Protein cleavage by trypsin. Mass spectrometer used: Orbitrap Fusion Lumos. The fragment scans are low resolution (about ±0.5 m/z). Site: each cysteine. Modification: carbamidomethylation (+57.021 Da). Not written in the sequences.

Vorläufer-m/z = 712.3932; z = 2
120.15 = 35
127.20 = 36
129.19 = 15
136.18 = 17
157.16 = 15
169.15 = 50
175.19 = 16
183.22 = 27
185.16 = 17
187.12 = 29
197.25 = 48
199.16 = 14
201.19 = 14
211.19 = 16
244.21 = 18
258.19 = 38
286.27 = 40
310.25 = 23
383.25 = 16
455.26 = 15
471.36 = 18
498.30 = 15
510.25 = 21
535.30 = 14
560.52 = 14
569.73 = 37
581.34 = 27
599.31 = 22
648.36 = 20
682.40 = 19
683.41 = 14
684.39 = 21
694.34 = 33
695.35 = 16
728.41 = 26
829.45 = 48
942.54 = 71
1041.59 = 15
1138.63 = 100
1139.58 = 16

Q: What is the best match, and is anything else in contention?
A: VWPVLTFAFTSR
Posterior probability: 0.99

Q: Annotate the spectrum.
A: y1 +R (175.19), y4 +FTS (510.25), y5 +A (581.34), y6 +F (728.41), y7 +T (829.45), y8 +L (942.54), y9 +V (1041.59), y10 +P (1138.63), y10 2+ (569.73), b2 +VW (286.27), b3 +P (383.25), y1-H2O (157.16), y2-H2O (244.21), a2 (258.19), immonium F (120.15), y10 isotope (1139.58)

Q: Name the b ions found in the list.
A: b2 and b3.

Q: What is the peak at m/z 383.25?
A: The ion at m/z 383.25 is b3, corresponding to the first 3 residues (VWP), charge 1+.

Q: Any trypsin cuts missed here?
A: No missed sites.

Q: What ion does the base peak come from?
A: Ion: y10. m/z: 1138.63. Corresponds to the last 10 residues (PVLTFAFTSR), charge 1+.